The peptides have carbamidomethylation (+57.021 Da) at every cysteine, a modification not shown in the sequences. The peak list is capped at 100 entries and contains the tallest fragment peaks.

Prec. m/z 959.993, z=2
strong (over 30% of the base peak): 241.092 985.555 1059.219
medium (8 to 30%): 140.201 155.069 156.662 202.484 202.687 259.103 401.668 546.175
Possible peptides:
1. NGSIAYNDVGNLWNIIR: 0.60
2. something unlisted: 0.40
Fragment matches:
ion	m/z
b3-H2O	241.092
y8	985.555
b3	259.103

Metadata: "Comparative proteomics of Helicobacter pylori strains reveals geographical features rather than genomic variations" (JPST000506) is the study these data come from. Sample details: organism: Helicobacter pylori. The protein sample was treated with trypsin for digestion.